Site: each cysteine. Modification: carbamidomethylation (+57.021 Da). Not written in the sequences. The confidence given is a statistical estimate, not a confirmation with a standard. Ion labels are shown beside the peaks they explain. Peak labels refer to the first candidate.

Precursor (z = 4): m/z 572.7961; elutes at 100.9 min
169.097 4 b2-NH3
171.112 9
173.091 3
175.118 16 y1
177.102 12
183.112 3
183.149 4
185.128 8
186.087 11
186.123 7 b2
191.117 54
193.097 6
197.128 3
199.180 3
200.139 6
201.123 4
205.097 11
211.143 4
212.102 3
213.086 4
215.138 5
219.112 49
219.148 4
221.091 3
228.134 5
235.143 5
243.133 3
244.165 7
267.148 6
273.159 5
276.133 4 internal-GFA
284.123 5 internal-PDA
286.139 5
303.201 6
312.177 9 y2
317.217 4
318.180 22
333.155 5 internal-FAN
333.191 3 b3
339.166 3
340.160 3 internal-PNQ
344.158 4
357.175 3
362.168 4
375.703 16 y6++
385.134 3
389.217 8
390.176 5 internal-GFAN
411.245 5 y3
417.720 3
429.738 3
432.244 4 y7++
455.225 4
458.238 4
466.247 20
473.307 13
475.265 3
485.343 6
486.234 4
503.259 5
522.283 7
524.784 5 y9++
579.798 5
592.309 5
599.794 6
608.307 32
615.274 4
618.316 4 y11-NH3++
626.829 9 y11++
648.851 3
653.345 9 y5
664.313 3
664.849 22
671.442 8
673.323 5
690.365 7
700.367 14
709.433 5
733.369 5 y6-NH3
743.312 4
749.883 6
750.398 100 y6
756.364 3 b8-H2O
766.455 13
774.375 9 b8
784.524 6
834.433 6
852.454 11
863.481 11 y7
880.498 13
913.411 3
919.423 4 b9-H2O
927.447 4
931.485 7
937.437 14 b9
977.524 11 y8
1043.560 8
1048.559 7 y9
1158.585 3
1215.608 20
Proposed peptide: GKFPDATGYVGFANLPNQVHR
Assignment confidence: very strong
Molecular formula: C104H154N30O29 | From protein: Zgc:63587 (zgc:63587, A0A671TJX2) | Protein positions: 8-28 | Observed mass: 2287.155 Da | Residues whose order the peaks leave open: G1-K2, P4-G8, G11-F12, N17-Q18

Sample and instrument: The sample was sourced from Sparus aurata. Experimental condition: material: skin mucus; treatment: hypoxia. Digested with trypsin. Instrument used: Q Exactive.